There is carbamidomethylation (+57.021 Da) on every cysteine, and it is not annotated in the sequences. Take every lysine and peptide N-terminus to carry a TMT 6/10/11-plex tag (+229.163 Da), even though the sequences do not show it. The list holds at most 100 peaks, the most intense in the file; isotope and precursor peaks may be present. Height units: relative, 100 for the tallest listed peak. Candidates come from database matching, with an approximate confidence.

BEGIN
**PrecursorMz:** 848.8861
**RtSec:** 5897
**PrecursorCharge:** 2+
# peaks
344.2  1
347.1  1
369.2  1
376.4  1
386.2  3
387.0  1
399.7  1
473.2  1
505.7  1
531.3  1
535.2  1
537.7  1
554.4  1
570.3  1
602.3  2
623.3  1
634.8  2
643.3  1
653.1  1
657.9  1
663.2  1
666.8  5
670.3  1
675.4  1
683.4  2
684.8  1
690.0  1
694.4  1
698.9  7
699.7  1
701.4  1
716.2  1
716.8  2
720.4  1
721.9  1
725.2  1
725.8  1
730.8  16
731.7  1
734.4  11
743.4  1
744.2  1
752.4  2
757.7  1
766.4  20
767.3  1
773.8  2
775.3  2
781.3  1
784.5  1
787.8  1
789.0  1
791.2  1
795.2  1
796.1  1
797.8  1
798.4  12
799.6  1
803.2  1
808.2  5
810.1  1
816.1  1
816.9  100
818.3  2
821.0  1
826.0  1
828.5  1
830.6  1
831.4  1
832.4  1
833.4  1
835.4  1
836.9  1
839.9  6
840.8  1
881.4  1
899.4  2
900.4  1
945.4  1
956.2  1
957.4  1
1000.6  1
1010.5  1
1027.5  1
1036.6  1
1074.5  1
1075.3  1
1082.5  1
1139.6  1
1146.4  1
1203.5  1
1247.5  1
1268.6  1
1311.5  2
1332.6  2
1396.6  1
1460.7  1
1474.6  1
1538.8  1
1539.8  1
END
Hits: {"RPAEDM[+15.9949]EEEQAF": "99%"}
Modified residues: oxidation on M6
Molecular formula: C68[13C]4H110N17[15N]O27S
Theoretical neutral mass: 1695.7613 Da
Mass error: -2.2 ppm
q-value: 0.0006
Neutral mass: 1695.758 Da
Order taken from the database: P2-D5, M6-E9
Assigned peaks: 1311.5 -> y11+, 386.2 -> b1+, 798.4 -> b5+, 666.8 -> b9++, 730.8 -> b10++, 766.4 -> b11++, 734.4 -> y6-H2O+, 839.9 -> p-H2O++, 799.6 -> b5+ 13C

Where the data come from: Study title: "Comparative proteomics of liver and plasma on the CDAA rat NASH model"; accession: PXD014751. Organism(s): Rattus norvegicus. Proteolysis was carried out with trypsin. Spectra from Orbitrap Fusion Lumos, fragmentation method CID. Fragment tolerance: 0.5 m/z.